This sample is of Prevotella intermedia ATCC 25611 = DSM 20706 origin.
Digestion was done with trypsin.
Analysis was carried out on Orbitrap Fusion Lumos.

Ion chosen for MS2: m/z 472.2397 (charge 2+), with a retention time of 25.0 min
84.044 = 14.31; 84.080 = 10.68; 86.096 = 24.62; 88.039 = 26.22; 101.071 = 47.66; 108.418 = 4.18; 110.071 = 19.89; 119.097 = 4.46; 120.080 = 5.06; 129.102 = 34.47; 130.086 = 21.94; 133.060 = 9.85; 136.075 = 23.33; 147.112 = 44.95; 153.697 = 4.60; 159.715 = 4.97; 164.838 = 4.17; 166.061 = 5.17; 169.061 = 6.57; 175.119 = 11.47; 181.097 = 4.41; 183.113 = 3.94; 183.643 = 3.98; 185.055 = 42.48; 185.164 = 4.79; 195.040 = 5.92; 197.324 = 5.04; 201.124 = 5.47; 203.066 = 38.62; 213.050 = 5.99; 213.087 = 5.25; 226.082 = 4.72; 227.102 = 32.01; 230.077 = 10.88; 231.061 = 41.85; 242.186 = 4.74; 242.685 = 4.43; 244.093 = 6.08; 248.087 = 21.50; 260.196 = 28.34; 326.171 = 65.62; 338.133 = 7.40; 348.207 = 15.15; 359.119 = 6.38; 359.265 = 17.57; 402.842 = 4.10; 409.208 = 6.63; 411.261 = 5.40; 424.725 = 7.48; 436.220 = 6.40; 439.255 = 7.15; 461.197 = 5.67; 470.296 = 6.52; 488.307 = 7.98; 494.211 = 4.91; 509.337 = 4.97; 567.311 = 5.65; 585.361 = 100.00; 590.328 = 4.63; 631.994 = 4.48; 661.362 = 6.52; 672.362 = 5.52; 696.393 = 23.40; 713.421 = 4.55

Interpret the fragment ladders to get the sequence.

Precursor record: m/z 472.2397 | charge 2+ | neutral mass 942.465 Da.

For the y series, read from the C-terminus and start from water plus a proton (19.018):
y1 147.112: +128.094 = K
y2 260.196: +113.084 = L/I
y3 359.265: +99.069 = V
y4 488.307: +129.042 = E
y5 585.361: +97.054 = P
y6 713.421: +128.060 = Q
Mass difference, last y ion to MH+: 230.05 = tentatively D + D

The b-ion series, read from the N-terminus, with a start of 1.007 (one proton):
b2 231.061: +230.054 = tentatively D + D
b3 359.119: +128.058 = Q

The steps fix (230.054 Da)QPEVLK, where a mass stands for residues that they leave open. Any L could be I.

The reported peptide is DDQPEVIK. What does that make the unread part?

DD weighs 230.054, for the gap of 230.054.
Its calculated mass is 942.466 Da, and the precursor gives 942.465.

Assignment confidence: 0.99
Fragment annotation: 84.04 [immonium E-H2O], 84.08 [immonium K-NH3], 86.10 [immonium L/I], 88.04 [a1], 101.07 [immonium Q], 129.10 [y1-H2O], 130.09 [y1-NH3], 147.11 [y1], 203.07 [a2], 213.05 [b2-H2O], 227.10 [internal-PE], 231.06 [b2], 242.19 [y2-H2O], 244.09 [internal-DQ], 260.20 [y2], 326.17 [internal-PEV], 348.21 [y6-H2O^2], 359.12 [b3], 359.27 [y3], 439.26 [internal-PEVI], 470.30 [y4-H2O], 488.31 [y4], 585.36 [y5], 696.39 [y6-NH3], 713.42 [y6]